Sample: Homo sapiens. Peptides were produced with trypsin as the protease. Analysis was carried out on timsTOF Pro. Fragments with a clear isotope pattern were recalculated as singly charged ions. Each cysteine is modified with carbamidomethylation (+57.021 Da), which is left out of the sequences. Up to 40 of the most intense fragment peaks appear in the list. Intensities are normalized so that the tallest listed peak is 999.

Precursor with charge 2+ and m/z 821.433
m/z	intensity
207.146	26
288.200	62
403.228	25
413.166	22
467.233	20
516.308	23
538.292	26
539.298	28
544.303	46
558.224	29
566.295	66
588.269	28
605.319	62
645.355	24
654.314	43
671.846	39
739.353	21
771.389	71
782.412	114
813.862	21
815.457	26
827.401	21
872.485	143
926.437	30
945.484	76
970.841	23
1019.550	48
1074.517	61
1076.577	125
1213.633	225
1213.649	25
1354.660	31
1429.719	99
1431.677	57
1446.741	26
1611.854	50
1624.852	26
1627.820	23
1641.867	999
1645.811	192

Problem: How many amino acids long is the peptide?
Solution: It has 15 residues.

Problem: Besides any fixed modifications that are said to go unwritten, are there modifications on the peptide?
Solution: None to report.

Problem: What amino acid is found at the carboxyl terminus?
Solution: Arginine, written R.

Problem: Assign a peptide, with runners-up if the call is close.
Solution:
#1 VLSEHGFGPITTDIR 99%

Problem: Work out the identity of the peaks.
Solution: 288.200 y2 | 403.228 y3 | 566.295 b5 | 605.319 y5 | 671.846 y12++ | 815.457 y7 | 827.401 b8 | 872.485 y8 | 1019.550 y9 | 1076.577 y10 | 1213.633 y11 | 1354.660 b13 | 1429.719 y13 | 1641.867 parent

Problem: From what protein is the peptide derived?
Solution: Mitochondrial peptide methionine sulfoxide reductase (MSRA, Q9UJ68), residues 182 to 196.

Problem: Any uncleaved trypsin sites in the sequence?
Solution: No, none.

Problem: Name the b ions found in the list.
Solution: b5, b8 and b13.

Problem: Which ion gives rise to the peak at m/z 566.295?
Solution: The m/z 566.295 peak is b5, meaning the first 5 residues (VLSEH), charge 1+.